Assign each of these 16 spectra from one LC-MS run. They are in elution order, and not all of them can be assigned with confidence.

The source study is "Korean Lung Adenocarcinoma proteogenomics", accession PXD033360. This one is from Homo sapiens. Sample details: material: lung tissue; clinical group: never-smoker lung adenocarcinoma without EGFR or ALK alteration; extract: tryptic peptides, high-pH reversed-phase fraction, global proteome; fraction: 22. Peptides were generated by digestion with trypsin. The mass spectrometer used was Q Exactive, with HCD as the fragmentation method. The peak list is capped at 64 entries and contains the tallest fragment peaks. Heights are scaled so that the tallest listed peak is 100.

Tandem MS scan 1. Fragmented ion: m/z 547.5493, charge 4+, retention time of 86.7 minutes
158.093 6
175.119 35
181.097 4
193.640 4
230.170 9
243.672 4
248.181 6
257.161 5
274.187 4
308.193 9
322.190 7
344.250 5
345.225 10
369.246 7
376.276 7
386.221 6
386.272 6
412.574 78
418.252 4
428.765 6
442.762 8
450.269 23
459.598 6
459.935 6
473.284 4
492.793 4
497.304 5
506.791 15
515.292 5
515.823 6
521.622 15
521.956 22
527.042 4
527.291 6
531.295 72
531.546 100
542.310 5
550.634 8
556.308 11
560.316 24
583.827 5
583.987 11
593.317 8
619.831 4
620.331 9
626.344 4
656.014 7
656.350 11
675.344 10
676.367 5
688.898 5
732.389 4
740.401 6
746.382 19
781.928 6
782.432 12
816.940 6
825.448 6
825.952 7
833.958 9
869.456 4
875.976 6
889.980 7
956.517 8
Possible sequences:
- [TMT6plex]-RQEQIQAM[Oxidation]PLADSQAVR with an M+1 precursor (highly likely)
Assignments: {"531.546": "precursor-CH4SO++++ isotope", "531.295": "precursor-CH4SO++++", "175.119": "y1", "560.316": "y5", "746.382": "y7", "506.791": "b6++", "675.344": "y6", "345.225": "y3", "230.170": "cleaved tag", "442.762": "b5++", "956.517": "y9", "322.190": "b3++", "158.093": "y1-NH3", "386.272": "b1", "386.221": "b4++", "497.304": "b2-NH3", "542.310": "b7++", "257.161": "y2-NH3", "626.344": "b3-NH3", "193.640": "b1++", "473.284": "y4", "274.187": "y2"}

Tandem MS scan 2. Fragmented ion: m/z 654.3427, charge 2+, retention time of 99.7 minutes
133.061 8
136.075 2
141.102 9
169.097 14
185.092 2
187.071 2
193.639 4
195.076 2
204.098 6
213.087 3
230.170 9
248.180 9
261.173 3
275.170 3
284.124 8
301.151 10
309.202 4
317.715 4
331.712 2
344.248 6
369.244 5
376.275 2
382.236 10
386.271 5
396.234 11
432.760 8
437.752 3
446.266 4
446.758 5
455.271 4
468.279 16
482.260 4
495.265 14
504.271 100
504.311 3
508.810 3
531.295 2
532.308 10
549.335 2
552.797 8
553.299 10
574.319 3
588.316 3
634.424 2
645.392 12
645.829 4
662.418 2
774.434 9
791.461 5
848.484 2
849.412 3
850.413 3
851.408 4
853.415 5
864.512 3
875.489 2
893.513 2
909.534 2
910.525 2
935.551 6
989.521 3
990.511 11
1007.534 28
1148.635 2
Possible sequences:
- [TMT6plex]-RYIETDPAN (almost certain)
Assignments: {"504.271": "b6++", "1007.534": "b6", "169.097": "int PA", "495.265": "b6-H2O++", "645.392": "b3-NH3", "396.234": "b4++", "990.511": "b6-NH3", "301.151": "y3", "553.299": "b7++ isotope", "532.308": "b2-NH3", "141.102": "int PA-CO", "230.170": "cleaved tag", "774.434": "b4-NH3", "284.124": "y3-NH3", "552.797": "b7++", "133.061": "y1", "204.098": "y2", "791.461": "b4", "446.758": "b5++", "386.271": "b1", "645.829": "precursor-NH3++", "989.521": "b6-H2O", "588.316": "b8++", "213.087": "int DP", "437.752": "b5-H2O++", "185.092": "int DP-CO", "662.418": "b3", "187.071": "y2-NH3", "136.075": "imm. Y", "634.424": "a3", "875.489": "b5-NH3", "549.335": "b2"}

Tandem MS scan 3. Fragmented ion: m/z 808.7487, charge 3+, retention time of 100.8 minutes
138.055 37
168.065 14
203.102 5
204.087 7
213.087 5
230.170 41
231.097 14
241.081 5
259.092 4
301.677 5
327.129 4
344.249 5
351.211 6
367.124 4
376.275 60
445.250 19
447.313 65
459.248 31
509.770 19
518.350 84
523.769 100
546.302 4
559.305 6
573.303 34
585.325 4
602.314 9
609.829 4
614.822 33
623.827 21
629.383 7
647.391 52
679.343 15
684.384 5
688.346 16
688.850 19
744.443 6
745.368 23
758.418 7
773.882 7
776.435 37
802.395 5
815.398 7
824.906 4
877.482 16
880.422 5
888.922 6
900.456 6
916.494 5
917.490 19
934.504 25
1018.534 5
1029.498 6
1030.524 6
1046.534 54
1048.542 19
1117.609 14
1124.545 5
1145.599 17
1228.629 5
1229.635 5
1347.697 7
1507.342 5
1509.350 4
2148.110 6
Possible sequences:
- [TMT6plex]-RSEVSEEVTENGTEEAAK[TMT6plex] with an M+1 precursor (highly likely)
Assignments: {"523.769": "b7++", "518.350": "y3", "447.313": "y2", "376.275": "y1", "1046.534": "b7", "647.391": "y4", "230.170": "cleaved tag", "776.435": "y5", "573.303": "b8++", "614.822": "b9-H2O++", "459.248": "b6++", "934.504": "y7", "745.368": "b11++", "623.827": "b9++", "1048.542": "y8", "688.850": "b10++ isotope", "917.490": "b6", "1145.599": "b8", "877.482": "y6", "688.346": "b10++", "679.343": "b10-H2O++", "231.097": "int TE", "1117.609": "a8", "758.418": "y5-H2O", "815.398": "b13-H2O++", "629.383": "y4-H2O", "773.882": "b12++", "351.211": "b4++", "900.456": "b6-NH3", "1029.498": "b7-NH3", "888.922": "b14++", "1018.534": "a7", "203.102": "int TE-CO", "1229.635": "b9-H2O isotope", "916.494": "y7-H2O", "684.384": "b4-NH3", "1228.629": "b9-H2O", "241.081": "int EE-H2O", "301.677": "b3++", "213.087": "int TE-H2O", "585.325": "b3-NH3", "259.092": "int EE"}

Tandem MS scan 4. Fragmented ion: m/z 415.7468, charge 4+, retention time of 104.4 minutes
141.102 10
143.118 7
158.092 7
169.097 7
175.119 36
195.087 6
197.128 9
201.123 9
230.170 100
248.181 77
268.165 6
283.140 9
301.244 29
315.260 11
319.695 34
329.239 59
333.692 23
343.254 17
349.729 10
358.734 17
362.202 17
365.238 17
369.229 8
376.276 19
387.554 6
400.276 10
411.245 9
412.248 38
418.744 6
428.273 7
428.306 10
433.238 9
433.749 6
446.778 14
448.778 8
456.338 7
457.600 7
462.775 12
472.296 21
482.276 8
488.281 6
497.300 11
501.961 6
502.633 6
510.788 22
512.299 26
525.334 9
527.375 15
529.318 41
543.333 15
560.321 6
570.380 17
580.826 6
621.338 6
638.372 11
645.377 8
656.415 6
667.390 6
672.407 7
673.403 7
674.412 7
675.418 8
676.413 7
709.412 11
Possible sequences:
- [TMT6plex]-LEGHGLPANLPRR with an M+1 precursor (almost certain)
Assignments: {"230.170": "cleaved tag", "529.318": "b3", "412.248": "y7++", "175.119": "y1", "333.692": "b4++", "472.296": "b2", "343.254": "b1", "362.202": "b5++", "497.300": "y9++", "709.412": "y6-NH3", "638.372": "y5-NH3", "315.260": "a1", "283.140": "int PAN", "158.092": "y1-NH3", "428.273": "y3", "418.744": "b6++", "268.165": "int GLP"}

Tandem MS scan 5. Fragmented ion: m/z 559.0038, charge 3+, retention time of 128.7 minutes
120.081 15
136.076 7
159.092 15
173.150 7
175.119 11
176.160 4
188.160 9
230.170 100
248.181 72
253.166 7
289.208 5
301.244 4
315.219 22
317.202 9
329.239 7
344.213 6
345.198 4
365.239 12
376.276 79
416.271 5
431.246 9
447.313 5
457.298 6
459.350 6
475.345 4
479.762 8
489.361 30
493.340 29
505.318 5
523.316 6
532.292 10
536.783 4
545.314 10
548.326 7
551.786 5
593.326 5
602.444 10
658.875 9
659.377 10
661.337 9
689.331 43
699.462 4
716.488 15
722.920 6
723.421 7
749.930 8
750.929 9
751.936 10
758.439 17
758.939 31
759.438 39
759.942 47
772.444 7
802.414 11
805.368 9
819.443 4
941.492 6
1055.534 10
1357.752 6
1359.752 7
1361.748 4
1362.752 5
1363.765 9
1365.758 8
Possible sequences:
- [TMT6plex]-SNEELRNLIK[TMT6plex] with an M+1 precursor (almost certain)
Assignments: {"230.170": "cleaved tag", "376.276": "y1", "689.331": "b4", "489.361": "y2", "493.340": "y6++", "716.488": "y4", "802.414": "b5", "1055.534": "b7-NH3", "532.292": "a3", "602.444": "y3", "661.337": "a4", "431.246": "b2", "317.202": "b1", "479.762": "b6++", "941.492": "b6-NH3", "289.208": "a1", "593.326": "b8++", "536.783": "b7++", "699.462": "y4-NH3"}

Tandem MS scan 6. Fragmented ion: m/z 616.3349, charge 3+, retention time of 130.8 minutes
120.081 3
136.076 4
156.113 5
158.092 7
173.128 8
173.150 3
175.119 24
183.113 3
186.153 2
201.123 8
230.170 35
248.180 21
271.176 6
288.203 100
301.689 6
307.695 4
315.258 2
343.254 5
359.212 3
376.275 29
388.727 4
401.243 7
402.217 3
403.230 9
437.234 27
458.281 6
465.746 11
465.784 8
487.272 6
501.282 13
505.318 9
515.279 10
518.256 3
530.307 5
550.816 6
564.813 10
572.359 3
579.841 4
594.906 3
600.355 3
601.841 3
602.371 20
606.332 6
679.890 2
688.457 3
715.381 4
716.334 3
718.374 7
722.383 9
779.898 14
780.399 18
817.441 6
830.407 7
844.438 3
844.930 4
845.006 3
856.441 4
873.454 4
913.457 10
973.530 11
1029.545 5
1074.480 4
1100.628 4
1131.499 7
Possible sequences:
- [TMT6plex]-LDRSGDGVVTVDDLR with an M+1 precursor (almost certain)
Assignments: {"288.203": "y2", "230.170": "cleaved tag", "437.234": "b6++", "175.119": "y1", "780.399": "b13++ isotope", "779.898": "b13++", "465.746": "b7++", "973.530": "y9", "564.813": "b9++", "913.457": "b7-NH3", "515.279": "b8++", "403.230": "y3", "722.383": "b12++", "201.123": "int VT", "173.128": "int VT-CO", "718.374": "y6", "158.092": "y1-NH3", "487.272": "y9++", "458.281": "b2", "606.332": "b10-H2O++", "271.176": "y2-NH3", "817.441": "y7", "343.254": "b1", "1029.545": "b8", "307.695": "b3++", "856.441": "b6-NH3", "873.454": "b6", "183.113": "int VT-H2O", "518.256": "y4", "315.258": "a1"}

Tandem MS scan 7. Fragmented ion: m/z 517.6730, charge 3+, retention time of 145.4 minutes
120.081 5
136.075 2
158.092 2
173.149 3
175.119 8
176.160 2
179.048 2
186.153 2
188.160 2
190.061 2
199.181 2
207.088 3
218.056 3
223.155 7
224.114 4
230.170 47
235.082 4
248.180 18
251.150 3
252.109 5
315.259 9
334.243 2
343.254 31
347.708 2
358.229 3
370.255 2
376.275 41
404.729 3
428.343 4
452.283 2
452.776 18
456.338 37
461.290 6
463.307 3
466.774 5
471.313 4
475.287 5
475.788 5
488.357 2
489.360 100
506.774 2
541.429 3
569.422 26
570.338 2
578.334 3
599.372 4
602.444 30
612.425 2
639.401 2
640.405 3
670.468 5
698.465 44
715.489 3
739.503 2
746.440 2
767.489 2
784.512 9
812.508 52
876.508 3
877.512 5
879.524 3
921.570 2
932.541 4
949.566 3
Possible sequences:
- [TMT6plex]-LILQ[Deamidated]NHILK[TMT6plex] (highly likely)
Assignments: {"489.360": "y2", "812.508": "b5", "230.170": "cleaved tag", "698.465": "b4", "376.275": "y1", "456.338": "b2", "343.254": "b1", "602.444": "y3", "569.422": "b3", "784.512": "a5", "315.259": "a1", "223.155": "int HI-CO", "670.468": "a4", "466.774": "b6-NH3++", "475.788": "b6++ isotope", "252.109": "int NH", "475.287": "b6++", "932.541": "b6-NH3", "224.114": "int NH-CO", "428.343": "a2", "541.429": "a3", "251.150": "int HI", "949.566": "b6", "739.503": "y4", "370.255": "y4++", "921.570": "a6"}

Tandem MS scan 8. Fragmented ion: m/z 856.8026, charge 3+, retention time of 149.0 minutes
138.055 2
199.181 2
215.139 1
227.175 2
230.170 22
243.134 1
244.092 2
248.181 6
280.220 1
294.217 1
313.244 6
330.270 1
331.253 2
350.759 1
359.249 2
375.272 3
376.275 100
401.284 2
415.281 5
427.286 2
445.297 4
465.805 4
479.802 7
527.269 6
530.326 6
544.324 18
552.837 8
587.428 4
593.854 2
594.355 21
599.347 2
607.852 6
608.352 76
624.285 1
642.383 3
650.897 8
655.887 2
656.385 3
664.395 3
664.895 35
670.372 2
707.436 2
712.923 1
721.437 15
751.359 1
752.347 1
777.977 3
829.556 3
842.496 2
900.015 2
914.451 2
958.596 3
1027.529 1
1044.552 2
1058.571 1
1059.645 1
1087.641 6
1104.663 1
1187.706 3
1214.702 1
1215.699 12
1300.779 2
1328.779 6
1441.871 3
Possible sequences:
- [TMT6plex]-QITWLSVTGLLM[Oxidation]VVFGEC[Carbamidomethyl]LR with an M+1 precursor (less likely)
Assignments: {"230.170": "cleaved tag", "1215.699": "b9", "1328.779": "b10", "1441.871": "b11", "1187.706": "a9", "1300.779": "a10"}

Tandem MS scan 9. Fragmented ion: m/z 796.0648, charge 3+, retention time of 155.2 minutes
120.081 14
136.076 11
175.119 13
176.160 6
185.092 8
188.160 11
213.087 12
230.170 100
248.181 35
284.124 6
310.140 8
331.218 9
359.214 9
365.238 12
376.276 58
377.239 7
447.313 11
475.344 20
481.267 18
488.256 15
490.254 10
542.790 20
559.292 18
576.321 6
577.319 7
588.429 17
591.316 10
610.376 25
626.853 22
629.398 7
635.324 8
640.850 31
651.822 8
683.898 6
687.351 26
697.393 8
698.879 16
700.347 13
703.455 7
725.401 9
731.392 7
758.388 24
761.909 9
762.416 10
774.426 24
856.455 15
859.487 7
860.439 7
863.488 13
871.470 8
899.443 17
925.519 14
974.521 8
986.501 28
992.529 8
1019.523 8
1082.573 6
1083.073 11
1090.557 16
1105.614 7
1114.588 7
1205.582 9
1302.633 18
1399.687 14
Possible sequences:
- [TMT6plex]-EEAQALDPPDAC[Carbamidomethyl]TELEVIR with an M+1 precursor (almost certain)
Assignments: {"230.170": "cleaved tag", "986.501": "b7", "687.351": "b4", "758.388": "b5", "559.292": "b3", "1302.633": "y11", "1090.557": "y9", "488.256": "b2", "1399.687": "y12", "700.347": "y12++", "175.119": "y1", "1205.582": "y10", "331.218": "a1", "359.214": "b1", "1019.523": "y8", "871.470": "b6", "310.140": "int DPP", "651.822": "y11++", "629.398": "y5", "859.487": "y7", "284.124": "int PDA"}

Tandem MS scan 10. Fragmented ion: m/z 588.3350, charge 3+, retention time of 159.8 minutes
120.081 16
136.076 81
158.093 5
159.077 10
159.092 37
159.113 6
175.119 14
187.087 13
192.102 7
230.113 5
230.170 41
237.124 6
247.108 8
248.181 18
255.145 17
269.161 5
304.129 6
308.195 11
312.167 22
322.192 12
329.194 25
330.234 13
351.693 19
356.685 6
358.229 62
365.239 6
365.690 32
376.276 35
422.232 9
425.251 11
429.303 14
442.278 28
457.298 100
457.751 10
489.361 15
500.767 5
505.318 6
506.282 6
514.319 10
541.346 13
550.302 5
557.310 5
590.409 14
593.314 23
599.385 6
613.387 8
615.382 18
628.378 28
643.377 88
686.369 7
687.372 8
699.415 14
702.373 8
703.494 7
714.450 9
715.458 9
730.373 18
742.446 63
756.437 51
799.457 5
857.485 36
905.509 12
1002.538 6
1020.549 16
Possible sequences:
- [TMT6plex]-QVWVYTGASVLGPR with an M+1 precursor (almost certain)
Assignments: {"457.298": "b2", "643.377": "b3", "136.076": "imm. Y", "742.446": "b4", "358.229": "b1", "756.437": "y8", "230.170": "cleaved tag", "159.092": "imm. W", "857.485": "y9", "442.278": "y4", "628.378": "y6", "329.194": "y3", "312.167": "y3-NH3", "615.382": "a3", "255.145": "y2-NH3", "1020.549": "y10", "429.303": "a2", "175.119": "y1", "699.415": "y7", "541.346": "y5", "330.234": "a1", "905.509": "b5", "425.251": "y4-NH3", "159.077": "int TG", "715.458": "a4 isotope", "714.450": "a4", "1002.538": "y10-H2O", "158.093": "y1-NH3", "230.113": "int TGA"}

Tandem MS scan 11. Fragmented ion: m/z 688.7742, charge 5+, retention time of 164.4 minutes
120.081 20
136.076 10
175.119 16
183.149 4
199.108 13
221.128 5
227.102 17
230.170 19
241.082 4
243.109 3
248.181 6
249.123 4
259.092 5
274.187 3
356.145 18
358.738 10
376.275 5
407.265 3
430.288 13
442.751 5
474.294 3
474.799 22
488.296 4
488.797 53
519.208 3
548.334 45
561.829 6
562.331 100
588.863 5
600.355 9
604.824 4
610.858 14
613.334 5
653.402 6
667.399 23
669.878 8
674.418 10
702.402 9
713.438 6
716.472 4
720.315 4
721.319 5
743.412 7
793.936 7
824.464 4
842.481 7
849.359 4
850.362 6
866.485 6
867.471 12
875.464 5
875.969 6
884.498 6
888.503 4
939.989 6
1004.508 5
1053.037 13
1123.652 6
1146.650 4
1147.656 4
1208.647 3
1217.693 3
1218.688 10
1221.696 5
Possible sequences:
- [TMT6plex]-EK[TMT6plex]PYFPIPEEYTFIQNVPLEDRVR with an M+2 precursor (almost certain)
Assignments: {"562.331": "b5++", "488.797": "b4++", "667.399": "b7++", "120.081": "imm. F", "230.170": "cleaved tag", "356.145": "int PEE", "227.102": "int PE", "175.119": "y1", "610.858": "b6++", "199.108": "int PE-CO", "1053.037": "y17++", "430.288": "y3", "867.471": "y7-NH3", "358.738": "b2++", "136.076": "imm. Y", "669.878": "y11++", "793.936": "y13++", "743.412": "y12++", "875.969": "y14++ isotope", "1123.652": "b5", "939.989": "y15++", "866.485": "y7-H2O", "884.498": "y7", "613.334": "y10++", "442.751": "y7++", "1004.508": "y16++", "221.128": "int TF-CO", "875.464": "y14++", "259.092": "int EE", "241.082": "int EE-H2O", "604.824": "y10-NH3++", "249.123": "int TF", "716.472": "b2", "519.208": "int PEEY", "243.109": "int QN", "274.187": "y2", "407.265": "b3++", "1208.647": "y10-NH3"}

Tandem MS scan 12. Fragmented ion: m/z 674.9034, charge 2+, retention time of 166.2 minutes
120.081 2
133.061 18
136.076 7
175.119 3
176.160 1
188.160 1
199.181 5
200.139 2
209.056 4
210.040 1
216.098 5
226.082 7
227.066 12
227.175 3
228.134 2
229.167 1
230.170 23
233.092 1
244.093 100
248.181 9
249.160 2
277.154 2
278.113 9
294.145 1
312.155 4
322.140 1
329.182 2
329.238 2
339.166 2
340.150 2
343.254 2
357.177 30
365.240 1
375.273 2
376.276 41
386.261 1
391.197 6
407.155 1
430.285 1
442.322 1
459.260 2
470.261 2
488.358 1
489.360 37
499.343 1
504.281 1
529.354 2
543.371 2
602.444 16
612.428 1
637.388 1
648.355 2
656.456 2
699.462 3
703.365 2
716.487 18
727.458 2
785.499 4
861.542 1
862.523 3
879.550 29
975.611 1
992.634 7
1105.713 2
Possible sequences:
- DQLIYNLLK[TMT6plex] (almost certain)
Assignments: {"244.093": "b2", "376.276": "y1", "489.360": "y2", "357.177": "b3", "879.550": "y5", "230.170": "cleaved tag", "716.487": "y4", "602.444": "y3", "227.066": "b2-NH3", "278.113": "int YN", "136.076": "imm. Y", "992.634": "y6", "226.082": "b2-H2O", "391.197": "int IYN", "216.098": "a2", "199.181": "int LI-CO", "699.462": "y4-NH3", "227.175": "int LI", "862.523": "y5-NH3", "470.261": "b4", "200.139": "int NL-CO", "340.150": "b3-NH3", "228.134": "int NL", "339.166": "b3-H2O", "329.182": "a3", "249.160": "int IY-CO", "277.154": "int IY", "1105.713": "y7", "975.611": "y6-NH3", "504.281": "int LIYN"}

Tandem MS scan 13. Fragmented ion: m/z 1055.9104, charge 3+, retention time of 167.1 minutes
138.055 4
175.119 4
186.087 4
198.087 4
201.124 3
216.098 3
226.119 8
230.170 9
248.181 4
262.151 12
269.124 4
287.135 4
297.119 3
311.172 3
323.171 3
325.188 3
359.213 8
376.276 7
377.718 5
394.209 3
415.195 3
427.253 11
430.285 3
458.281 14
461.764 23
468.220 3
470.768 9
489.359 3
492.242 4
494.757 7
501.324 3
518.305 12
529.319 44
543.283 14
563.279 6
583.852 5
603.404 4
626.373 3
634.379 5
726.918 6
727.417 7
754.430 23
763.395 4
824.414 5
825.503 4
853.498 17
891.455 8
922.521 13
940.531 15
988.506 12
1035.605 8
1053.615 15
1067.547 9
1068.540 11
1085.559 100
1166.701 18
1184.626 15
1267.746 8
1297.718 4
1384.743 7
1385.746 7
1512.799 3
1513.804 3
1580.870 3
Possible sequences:
- [TMT6plex]-EVAPQVSLLTQGGAAQSLVPPGASLATESR with an M+2 precursor (almost certain)
Assignments: {"1085.559": "y11", "529.319": "b3", "754.430": "b5", "1166.701": "b9", "853.498": "b6", "1184.626": "y12", "1053.615": "b8", "940.531": "b7", "458.281": "b2", "543.283": "y11++", "922.521": "b7-H2O", "988.506": "y10", "262.151": "y2", "1068.540": "y11-NH3", "230.170": "cleaved tag", "1067.547": "y11-H2O", "226.119": "int PQ", "891.455": "y9", "359.213": "b1", "1267.746": "b10", "1035.605": "b8-H2O", "1385.746": "y14 isotope", "494.757": "y10++", "1384.743": "y14", "563.279": "y5", "175.119": "y1", "1297.718": "y13", "763.395": "y7", "198.087": "int QS-H2O", "287.135": "int TQG", "269.124": "int TQG-H2O", "492.242": "y4", "825.503": "a6", "186.087": "int QG", "501.324": "a3", "201.124": "int SL", "216.098": "int QS", "1513.804": "y15 isotope", "325.188": "int PQV", "626.373": "b4", "430.285": "a2", "323.171": "int PPGA", "1512.799": "y15"}

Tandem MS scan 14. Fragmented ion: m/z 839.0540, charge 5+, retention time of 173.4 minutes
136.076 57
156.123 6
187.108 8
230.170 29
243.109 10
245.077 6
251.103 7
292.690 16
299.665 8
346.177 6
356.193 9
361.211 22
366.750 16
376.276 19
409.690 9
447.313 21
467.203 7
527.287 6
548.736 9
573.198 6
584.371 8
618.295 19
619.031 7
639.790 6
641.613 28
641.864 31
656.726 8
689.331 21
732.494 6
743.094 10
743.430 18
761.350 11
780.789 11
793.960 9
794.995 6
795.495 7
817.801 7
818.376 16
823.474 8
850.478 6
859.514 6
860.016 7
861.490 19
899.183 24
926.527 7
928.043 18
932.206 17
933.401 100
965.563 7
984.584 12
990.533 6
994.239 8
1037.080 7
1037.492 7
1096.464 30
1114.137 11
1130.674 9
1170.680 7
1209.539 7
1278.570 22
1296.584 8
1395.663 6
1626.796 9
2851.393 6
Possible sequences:
- [TMT6plex]-MPC[Carbamidomethyl]AEDYLSVVLNQLC[Carbamidomethyl]VLHEK[TMT6plex]TPVSDRVTK[TMT6plex] with an M+2 precursor (more likely than not)
- [TMT6plex]-MPC[Carbamidomethyl]AEDYLSVVLN[Deamidated]QLC[Carbamidomethyl]VLHEK[TMT6plex]TPVSDRVTK[TMT6plex] with an M+1 precursor (less likely)
Either deamidation, or the instrument picked a heavier isotope.
Assignments (best match): {"933.401": "b6", "136.076": "imm. Y", "1096.464": "b7", "230.170": "cleaved tag", "899.183": "y19+++", "361.211": "b1", "1278.570": "b9-H2O", "689.331": "b4", "618.295": "b3", "861.490": "y18+++", "376.276": "y1", "928.043": "y12++", "743.430": "y15+++ isotope", "932.206": "y20+++", "818.376": "b5", "366.750": "y4++", "984.584": "y13++", "780.789": "y16+++", "1114.137": "y15++", "743.094": "y15+++", "243.109": "int NQ", "356.193": "int LNQ", "1130.674": "y8", "1296.584": "b9", "656.726": "y13+++", "994.239": "y22+++", "187.108": "int SV", "823.474": "y17+++", "619.031": "y12+++", "795.495": "y10++ isotope", "860.016": "y11++ isotope", "1170.680": "y16++", "1209.539": "b8", "794.995": "y10++", "573.198": "int PC[Carbamidomethyl]AED", "245.077": "int ED", "859.514": "y11++", "732.494": "y4"}

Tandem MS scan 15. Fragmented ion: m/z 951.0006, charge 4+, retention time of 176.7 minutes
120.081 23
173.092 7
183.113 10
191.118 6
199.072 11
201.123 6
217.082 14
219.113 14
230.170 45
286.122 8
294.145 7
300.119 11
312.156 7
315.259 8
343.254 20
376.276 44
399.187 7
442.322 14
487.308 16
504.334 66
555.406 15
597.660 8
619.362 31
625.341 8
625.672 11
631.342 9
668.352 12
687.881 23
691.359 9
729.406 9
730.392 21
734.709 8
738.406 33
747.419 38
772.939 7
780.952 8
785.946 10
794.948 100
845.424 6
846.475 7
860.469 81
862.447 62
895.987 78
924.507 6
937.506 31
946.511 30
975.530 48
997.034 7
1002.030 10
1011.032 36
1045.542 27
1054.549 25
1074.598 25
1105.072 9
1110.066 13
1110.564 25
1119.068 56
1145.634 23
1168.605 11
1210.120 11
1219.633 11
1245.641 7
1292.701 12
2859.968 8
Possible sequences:
- [TMT6plex]-IVIFTQGRDDTIMATESEVTAFAVLDQDQK[TMT6plex] with an M+1 precursor (almost certain)
Assignments: {"794.948": "b12++", "860.469": "b13++", "895.987": "b14++", "504.334": "y2", "862.447": "y5", "1119.068": "b18++", "975.530": "y6", "230.170": "cleaved tag", "376.276": "y1", "747.419": "y4", "1011.032": "b16++", "738.406": "b11++", "619.362": "y3", "937.506": "b15-H2O++", "946.511": "b15++", "1045.542": "b17-H2O++", "1074.598": "y7", "1054.549": "b17++", "1110.564": "b18-NH3++", "120.081": "imm. F", "687.881": "b10++", "1145.634": "y8", "730.392": "y4-NH3", "343.254": "b1", "487.308": "y2-NH3", "555.406": "b3", "219.113": "int AF", "442.322": "b2", "217.082": "int DT", "1110.066": "b18-H2O++", "1292.701": "y9", "1210.120": "b20-H2O++", "199.072": "int DT-H2O", "1168.605": "b19++", "183.113": "int VT-H2O", "1002.030": "b16-H2O++", "785.946": "b12-H2O++", "729.406": "y4-H2O", "315.259": "a1", "173.092": "int AT", "1245.641": "b21-H2O++", "201.123": "int VT", "191.118": "int AF-CO", "845.424": "y5-NH3"}

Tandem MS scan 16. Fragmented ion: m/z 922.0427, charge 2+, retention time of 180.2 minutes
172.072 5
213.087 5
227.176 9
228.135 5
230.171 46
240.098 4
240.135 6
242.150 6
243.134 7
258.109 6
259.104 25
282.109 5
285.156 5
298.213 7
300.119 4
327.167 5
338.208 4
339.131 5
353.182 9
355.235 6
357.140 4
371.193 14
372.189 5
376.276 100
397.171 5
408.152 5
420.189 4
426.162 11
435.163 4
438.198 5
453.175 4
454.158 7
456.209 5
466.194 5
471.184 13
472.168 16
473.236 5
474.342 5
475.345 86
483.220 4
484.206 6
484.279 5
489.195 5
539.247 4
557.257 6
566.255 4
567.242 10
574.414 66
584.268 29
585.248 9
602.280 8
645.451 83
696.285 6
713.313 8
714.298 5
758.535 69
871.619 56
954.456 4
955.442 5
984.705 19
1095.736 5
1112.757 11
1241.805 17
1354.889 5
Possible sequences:
- ETSGNLEQLLLAVVK[TMT6plex] (almost certain)
Assignments: {"376.276": "y1", "475.345": "y2", "645.451": "y4", "758.535": "y5", "574.414": "y3", "871.619": "y6", "230.171": "cleaved tag", "584.268": "b6-H2O", "259.104": "int SGN", "984.705": "y7", "1241.805": "y9", "472.168": "b5-NH3", "371.193": "int LEQ", "471.184": "b5-H2O", "1112.757": "y8", "353.182": "int LEQ-H2O", "227.176": "int LL", "585.248": "b6-NH3", "713.313": "b7-H2O", "602.280": "b6", "243.134": "int LE", "298.213": "int LLA", "258.109": "int EQ", "355.235": "int QLL", "242.150": "int QL", "1095.736": "y8-NH3", "228.135": "int NL", "372.189": "int SGNL", "484.279": "int LEQL", "714.298": "b7-NH3", "489.195": "b5", "172.072": "int GN", "285.156": "int GNL", "955.442": "b9-NH3", "213.087": "b2-H2O", "1354.889": "y10", "954.456": "b9-H2O", "357.140": "b4-H2O", "300.119": "b3-H2O", "240.098": "int EQ-H2O"}